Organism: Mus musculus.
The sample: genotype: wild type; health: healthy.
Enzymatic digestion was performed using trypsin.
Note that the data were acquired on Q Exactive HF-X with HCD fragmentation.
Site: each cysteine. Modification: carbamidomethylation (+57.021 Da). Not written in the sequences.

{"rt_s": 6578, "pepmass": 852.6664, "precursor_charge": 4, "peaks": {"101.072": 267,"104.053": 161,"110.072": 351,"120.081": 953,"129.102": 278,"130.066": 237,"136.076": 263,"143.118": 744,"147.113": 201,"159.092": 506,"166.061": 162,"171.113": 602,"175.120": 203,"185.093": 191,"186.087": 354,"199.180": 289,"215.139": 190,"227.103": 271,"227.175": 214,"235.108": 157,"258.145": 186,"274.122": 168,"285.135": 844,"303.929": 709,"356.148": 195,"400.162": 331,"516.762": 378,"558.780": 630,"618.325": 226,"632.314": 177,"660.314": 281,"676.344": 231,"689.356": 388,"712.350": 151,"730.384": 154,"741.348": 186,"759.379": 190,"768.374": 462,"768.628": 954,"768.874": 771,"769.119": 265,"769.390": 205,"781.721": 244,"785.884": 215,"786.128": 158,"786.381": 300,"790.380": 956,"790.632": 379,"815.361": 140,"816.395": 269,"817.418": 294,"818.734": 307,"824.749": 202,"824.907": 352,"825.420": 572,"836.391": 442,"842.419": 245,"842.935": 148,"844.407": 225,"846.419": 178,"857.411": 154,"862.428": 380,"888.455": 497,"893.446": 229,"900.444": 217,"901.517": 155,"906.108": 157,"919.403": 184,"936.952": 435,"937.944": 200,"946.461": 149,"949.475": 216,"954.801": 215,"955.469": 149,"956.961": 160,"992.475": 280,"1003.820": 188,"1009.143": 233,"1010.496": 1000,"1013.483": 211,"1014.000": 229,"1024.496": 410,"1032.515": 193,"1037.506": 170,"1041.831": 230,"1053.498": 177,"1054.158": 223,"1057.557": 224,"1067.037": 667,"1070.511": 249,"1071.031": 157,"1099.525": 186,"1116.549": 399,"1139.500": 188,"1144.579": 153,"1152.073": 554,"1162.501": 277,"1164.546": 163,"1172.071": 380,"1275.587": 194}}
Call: FHDFLGDSWGILFSHPRDFTPVCTTELGR, 0.99
PTMs: only the fixed ones
Molecular formula: C156H223N41O44S
Matched intensity: 37%
Organism: Mus musculus
Neutral mass: 3406.636 Da
Residues whose order the peaks leave open: F1-H2, G6-S8, P16-T20, P21-V22, C23-G28
Ion assignments: 110.072: H immonium | 120.081: F immonium | 159.092: W immonium | 175.120: y1 | 274.122: b4^2 | 285.135: b2 | 400.162: b3 | 516.762: y9^2 | 558.780: y10-NH3^2 | 632.314: y11-NH3^2 | 660.314: b5 | 759.379: b13-H2O^2 | 768.374: b13^2 | 768.874: b13^2 13C | 816.395: y14-NH3^2 | 824.907: y14^2 | 836.391: y7 | 893.446: y15^2 | 919.403: b8 | 936.952: y16^2 | 1010.496: y17^2 | 1032.515: y9 | 1041.831: y27^3 | 1067.037: y18^2 | 1116.549: y10-NH3 | 1152.073: y20^2 | 1162.501: b10 | 1275.587: b11